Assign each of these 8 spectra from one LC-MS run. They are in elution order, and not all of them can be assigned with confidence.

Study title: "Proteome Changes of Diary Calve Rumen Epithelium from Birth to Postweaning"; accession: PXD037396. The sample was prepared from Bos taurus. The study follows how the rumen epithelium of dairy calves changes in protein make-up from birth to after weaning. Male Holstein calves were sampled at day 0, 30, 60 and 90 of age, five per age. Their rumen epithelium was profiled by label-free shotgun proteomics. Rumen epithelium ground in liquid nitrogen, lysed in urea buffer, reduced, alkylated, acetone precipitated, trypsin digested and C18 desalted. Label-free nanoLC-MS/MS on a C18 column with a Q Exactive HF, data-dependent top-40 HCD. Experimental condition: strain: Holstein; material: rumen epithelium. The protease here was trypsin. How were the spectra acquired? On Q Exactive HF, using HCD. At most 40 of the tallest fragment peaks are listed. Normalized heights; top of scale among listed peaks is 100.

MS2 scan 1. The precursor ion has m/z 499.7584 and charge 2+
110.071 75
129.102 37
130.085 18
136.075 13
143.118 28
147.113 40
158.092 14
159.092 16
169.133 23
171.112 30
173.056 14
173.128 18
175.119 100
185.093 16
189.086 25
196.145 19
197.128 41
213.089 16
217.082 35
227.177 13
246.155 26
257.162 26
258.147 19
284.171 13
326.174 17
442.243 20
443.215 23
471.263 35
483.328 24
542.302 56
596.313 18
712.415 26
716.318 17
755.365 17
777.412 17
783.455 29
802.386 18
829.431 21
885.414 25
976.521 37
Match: no peptide assigned

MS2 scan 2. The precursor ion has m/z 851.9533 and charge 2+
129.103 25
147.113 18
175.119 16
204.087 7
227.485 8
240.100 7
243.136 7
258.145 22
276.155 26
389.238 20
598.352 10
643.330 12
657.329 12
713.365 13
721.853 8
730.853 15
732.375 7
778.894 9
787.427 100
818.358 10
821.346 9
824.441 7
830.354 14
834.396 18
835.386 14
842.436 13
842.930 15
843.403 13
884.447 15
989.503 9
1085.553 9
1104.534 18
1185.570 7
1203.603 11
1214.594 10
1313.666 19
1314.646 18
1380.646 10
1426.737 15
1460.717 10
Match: KIEQVDKEDEVIEK selected as M+1 - 99%
Backbone bonds with an ion: 10 of 13
Fragment ions: 129.103 [y1-H2O], 147.113 [y1], 258.145 [y2-H2O], 276.155 [y2], 389.238 [y3], 598.352 [b5], 657.329 [b11²⁺], 721.853 [y12-H2O²⁺], 730.853 [y12²⁺], 732.375 [y6], 778.894 [y13-NH3²⁺], 824.441 [b7-NH3], 842.436 [precursor-H2O²⁺], 842.930 [precursor-NH3²⁺], 843.403 [y7-H2O], 989.503 [y8], 1085.553 [b9], 1104.534 [y9], 1203.603 [y10], 1214.594 [b10], 1313.666 [b11], 1314.646 [y11-NH3], 1426.737 [b12], 1460.717 [y12]

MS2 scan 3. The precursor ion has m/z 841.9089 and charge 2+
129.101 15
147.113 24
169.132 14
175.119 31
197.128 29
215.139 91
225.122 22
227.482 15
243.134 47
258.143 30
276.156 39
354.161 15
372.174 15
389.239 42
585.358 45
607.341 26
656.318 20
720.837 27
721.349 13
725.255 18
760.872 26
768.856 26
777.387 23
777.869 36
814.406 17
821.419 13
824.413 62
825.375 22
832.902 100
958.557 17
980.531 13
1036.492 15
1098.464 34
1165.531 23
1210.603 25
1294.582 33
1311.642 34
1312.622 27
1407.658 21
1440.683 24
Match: ELETDDSASKPVLEK with a sodium ion in place of a proton (+21.982 Da) (unlocalised) - 90%
Fragment ions: 129.101 [y1-H2O], 147.113 [y1], 169.132 [internal PV-CO], 197.128 [internal PV], 215.139 [a2], 225.122 [b2-H2O], 243.134 [b2], 258.143 [y2-H2O], 276.156 [y2], 354.161 [b3-H2O], 372.174 [b3], 389.239 [y3], 585.358 [y5], 656.318 [y12²⁺], 720.837 [y13²⁺], 725.255 [b6], 768.856 [b14²⁺], 777.387 [y14²⁺], 832.902 [precursor-H2O²⁺], 958.557 [y9], 1098.464 [b10], 1210.603 [y11], 1294.582 [b12], 1311.642 [y12], 1407.658 [b13], 1440.683 [y13]

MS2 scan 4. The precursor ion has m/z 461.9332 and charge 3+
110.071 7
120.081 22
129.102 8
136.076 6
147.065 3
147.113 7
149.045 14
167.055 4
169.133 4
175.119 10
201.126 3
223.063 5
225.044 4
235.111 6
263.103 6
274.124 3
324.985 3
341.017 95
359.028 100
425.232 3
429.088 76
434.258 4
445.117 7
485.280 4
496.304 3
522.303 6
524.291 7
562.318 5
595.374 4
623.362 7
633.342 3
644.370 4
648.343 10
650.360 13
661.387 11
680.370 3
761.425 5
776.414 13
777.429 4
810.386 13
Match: RNPGVVIYVNPR - 90%
Backbone bonds with an ion: 5 of 11
Fragment ions: 136.076 [Imm-Y], 175.119 [y1], 485.280 [y4], 524.291 [b5], 623.362 [b6], 648.343 [y5], 761.425 [y6]

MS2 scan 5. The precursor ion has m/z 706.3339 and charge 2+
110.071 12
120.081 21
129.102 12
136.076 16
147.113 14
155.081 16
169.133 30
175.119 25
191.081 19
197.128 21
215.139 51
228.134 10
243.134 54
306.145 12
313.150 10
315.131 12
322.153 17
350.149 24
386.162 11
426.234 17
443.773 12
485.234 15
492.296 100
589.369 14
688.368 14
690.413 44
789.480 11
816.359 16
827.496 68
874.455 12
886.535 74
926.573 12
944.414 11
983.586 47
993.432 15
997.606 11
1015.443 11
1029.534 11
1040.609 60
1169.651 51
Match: unknown

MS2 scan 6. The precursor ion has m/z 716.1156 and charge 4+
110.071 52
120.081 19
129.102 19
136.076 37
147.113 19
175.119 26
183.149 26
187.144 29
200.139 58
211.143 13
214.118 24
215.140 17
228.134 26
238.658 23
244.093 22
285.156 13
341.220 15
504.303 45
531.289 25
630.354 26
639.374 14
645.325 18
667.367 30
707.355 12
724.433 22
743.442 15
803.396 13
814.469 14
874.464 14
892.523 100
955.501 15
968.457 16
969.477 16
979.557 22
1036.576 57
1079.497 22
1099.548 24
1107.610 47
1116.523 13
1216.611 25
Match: NILIHDNYKPETHEN(deam)DIALVQLDR - 40%; or NILIHDN(deam)YKPETHENDIALVQLDR - 25%; or NILIHDNYKPETHENDIALVQLDR selected as M+1 - 10%; or something unlisted - 25%
Fragment ions for the first candidate: 110.071 [Imm-H], 136.076 [Imm-Y], 175.119 [y1], 200.139 [a2], 228.134 [b2], 341.220 [b3], 531.289 [y4], 630.354 [y5], 743.442 [y6], 803.396 [y20³⁺], 814.469 [y7]

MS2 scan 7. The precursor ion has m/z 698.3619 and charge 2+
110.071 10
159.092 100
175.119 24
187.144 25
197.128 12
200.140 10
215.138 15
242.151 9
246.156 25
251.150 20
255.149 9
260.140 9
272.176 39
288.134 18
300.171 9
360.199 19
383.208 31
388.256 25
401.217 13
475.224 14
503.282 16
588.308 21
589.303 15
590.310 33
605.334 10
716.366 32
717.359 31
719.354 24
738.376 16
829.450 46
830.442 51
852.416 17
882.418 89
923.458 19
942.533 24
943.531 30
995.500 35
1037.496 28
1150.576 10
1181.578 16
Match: ITWIYESN(deam)GALK - 98%
Backbone bonds with an ion: 7 of 11
Fragment ions: 159.092 [Imm-W], 187.144 [a2], 197.128 [b2-H2O], 215.138 [b2], 242.151 [internal GAL], 260.140 [internal TW-CO], 272.176 [internal WI-CO], 288.134 [internal TW], 300.171 [internal WI], 383.208 [b3-H2O], 388.256 [y4], 401.217 [b3], 503.282 [y5], 590.310 [y6], 719.354 [y7], 882.418 [y8], 995.500 [y9], 1181.578 [y10]

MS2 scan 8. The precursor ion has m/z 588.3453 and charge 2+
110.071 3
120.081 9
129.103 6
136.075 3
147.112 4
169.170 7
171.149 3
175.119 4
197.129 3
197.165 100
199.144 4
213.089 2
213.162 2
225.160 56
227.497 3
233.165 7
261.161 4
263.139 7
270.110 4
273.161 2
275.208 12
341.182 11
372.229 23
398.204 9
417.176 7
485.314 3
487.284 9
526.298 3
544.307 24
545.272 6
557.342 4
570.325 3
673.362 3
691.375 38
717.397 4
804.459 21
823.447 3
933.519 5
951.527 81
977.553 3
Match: (+26)-VVFIFGPDKK - 85%; or something unlisted - 15%
Backbone bonds with an ion: 7 of 9
Fragment ions: 120.081 [Imm-F], 129.103 [y1-H2O], 147.112 [y1], 197.165 [a2], 225.160 [b2], 233.165 [internal FI-CO], 261.161 [internal FI], 270.110 [internal GPD], 275.208 [y2], 341.182 [internal PDK], 372.229 [b3], 398.204 [internal GPDK], 417.176 [internal FGPD], 485.314 [b4], 487.284 [y4], 526.298 [y5-H2O], 544.307 [y5], 673.362 [y6-H2O], 691.375 [y6], 804.459 [y7], 933.519 [y8-H2O], 951.527 [y8]